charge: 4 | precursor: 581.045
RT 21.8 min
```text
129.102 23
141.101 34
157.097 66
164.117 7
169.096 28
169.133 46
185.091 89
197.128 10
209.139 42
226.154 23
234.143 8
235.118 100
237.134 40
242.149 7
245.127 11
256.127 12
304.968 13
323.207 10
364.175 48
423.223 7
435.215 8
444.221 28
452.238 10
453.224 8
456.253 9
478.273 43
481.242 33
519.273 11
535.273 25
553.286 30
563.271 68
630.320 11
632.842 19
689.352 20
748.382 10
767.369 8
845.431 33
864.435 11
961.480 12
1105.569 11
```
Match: SPAPVQSPRPQSQPPHSSPSPR [90%]
Precursor neutral mass: 2320.151 Da
Fragment ions:
```text
129.102 23 [none]
141.101 34 [none]
157.097 66 [a2]
164.117 7 [none]
169.096 28 [none]
169.133 46 [none]
185.091 89 [b2]
197.128 10 [none]
209.139 42 [none]
226.154 23 [none]
234.143 8 [none]
235.118 100 [none]
237.134 40 [none]
242.149 7 [none]
245.127 11 [none]
256.127 12 [b3]
304.968 13 [none]
323.207 10 [none]
364.175 48 [none]
423.223 7 [none]
435.215 8 [none]
444.221 28 [none]
452.238 10 [b9-NH3++]
453.224 8 [none]
456.253 9 [y4]
478.273 43 [none]
481.242 33 [y9++]
519.273 11 [none]
535.273 25 [none]
553.286 30 [none]
563.271 68 [b6-NH3]
630.320 11 [y6]
632.842 19 [none]
689.352 20 [y19+++]
748.382 10 [none]
767.369 8 [y7]
845.431 33 [none]
864.435 11 [y8]
961.480 12 [y9]
1105.569 11 [none]
```

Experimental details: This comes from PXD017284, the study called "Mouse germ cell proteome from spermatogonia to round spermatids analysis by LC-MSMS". Source organism: Mus musculus. Experimental condition: material: male germ cells; fraction: fraction 5. Proteins were subjected to digestion with trypsin. Instrument: Q Exactive HF, HCD.